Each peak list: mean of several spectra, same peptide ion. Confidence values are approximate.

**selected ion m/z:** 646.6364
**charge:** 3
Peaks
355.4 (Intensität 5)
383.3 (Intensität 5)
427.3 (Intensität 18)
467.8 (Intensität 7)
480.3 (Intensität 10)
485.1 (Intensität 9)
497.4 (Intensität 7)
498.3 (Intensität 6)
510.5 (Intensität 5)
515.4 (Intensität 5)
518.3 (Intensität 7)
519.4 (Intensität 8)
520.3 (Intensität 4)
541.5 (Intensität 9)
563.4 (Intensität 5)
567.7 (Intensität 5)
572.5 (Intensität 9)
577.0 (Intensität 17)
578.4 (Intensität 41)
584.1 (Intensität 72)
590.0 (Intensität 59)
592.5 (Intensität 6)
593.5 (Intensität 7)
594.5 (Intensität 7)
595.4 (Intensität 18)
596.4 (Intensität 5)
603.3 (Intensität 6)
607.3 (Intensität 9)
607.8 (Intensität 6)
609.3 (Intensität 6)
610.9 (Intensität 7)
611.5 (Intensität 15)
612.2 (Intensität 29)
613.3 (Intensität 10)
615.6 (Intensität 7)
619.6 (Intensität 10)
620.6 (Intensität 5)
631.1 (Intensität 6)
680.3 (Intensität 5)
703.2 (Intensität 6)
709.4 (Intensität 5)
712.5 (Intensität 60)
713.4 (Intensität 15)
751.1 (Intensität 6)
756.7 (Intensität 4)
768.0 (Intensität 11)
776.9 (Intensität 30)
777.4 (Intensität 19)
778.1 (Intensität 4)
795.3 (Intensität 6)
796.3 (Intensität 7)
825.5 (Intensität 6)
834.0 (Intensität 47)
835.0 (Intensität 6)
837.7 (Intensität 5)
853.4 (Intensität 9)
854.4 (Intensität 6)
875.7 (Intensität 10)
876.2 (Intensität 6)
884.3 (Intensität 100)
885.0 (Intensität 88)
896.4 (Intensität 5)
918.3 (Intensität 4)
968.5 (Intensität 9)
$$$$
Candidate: GLTNEEAAALDGSNPDHAR, high, 99%
Molecular formula: C78H124N26O32
Theoretical neutral mass: 1936.8875 Da
Intensity explained: 50%
Backbone bonds with an ion: 13 of 18
Species: Schizosaccharomyces pombe
Residues whose order the peaks leave open: G1-L2, E6-A7, P15-D16, H17-R19
Fragment annotation:
y3 383.3
y8²⁺ 427.3
y4-H2O 480.3
y9²⁺ 485.1
b5 515.4
y10²⁺ 541.5
y11²⁺ 577.0
y17³⁺ 590.0
y5 595.4
y5 iso1 596.4
y12²⁺ 612.2
y6 709.4
y14²⁺ 712.5
y15-H2O²⁺ 768.0
y15²⁺ 776.9
y7 796.3
y16²⁺ 834.0
y8 853.4
y8 iso1 854.4
y17-H2O²⁺ 875.7
y17²⁺ 884.3
y9 968.5

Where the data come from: Sample from Schizosaccharomyces pombe. Fragment ions were generated by CID. Expect fragment mass errors of up to 0.5 m/z.